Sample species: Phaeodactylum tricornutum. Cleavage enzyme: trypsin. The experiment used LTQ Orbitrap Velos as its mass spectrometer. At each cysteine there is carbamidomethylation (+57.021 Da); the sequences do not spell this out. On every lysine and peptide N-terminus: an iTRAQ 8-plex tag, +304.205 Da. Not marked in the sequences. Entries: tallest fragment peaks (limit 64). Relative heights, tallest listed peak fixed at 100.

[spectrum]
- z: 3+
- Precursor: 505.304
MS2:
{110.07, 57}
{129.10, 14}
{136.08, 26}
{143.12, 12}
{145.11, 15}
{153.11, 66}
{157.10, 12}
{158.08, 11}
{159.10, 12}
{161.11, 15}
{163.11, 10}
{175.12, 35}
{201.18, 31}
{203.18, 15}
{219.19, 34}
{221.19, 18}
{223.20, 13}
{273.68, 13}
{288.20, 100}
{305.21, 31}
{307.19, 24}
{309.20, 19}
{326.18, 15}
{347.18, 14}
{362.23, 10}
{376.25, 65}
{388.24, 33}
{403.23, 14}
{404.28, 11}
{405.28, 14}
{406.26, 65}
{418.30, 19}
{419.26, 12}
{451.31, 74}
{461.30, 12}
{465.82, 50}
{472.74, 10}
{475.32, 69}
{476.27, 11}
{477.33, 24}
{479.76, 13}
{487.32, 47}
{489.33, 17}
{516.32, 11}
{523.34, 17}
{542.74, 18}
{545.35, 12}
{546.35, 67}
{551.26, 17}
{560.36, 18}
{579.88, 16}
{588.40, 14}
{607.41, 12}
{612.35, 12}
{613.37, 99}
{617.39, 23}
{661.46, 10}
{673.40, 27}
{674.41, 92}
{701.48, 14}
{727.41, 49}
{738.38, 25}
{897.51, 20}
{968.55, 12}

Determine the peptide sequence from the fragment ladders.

The precursor is at m/z 505.304, its charge is 3+, and its neutral mass is 1512.890 Da.

The y series is read from the C-terminus and starts from water plus a proton (19.018):
y1 175.12: +156.10 = R
y2 288.20: +113.08 = L/I
y3 403.23: +115.03 = D
y4 516.32: +113.09 = L/I
y5 613.37: +97.05 = P
y6 727.41: +114.04 = N
y8 897.51: +170.10 = maybe A + V, or G + L/I; order not shown
y9 968.55: +71.04 = A
MH+ - last y ion: 545.35 = maybe L/I + Q, after taking off the terminal +304.21; order not shown

We read the b series from the N-terminus, starting from a proton (1.007):
b1 376.25: +375.24 = A with the terminal +304.21
b2 475.32: +99.07 = V
b3 546.35: +71.03 = A
b4 617.39: +71.04 = A
b5 674.41: +57.02 = G

From b 674.41, y 727.41 and the neutral mass: 113.08 = L/I

The matched sequence, AVAAGLNPLDLR, has a theoretical mass of 1512.893 Da. Caveat: nothing in these steps tells L from I.

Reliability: 0.99
Peak identities:
mz,ion
175.12,y1
288.20,y2
307.19,y5 2+
376.25,b1
403.23,y3
475.32,b2
476.27,y9-NH3 2+
516.32,y4
546.35,b3
613.37,y5
617.39,b4
674.41,b5
727.41,y6
897.51,y8
968.55,y9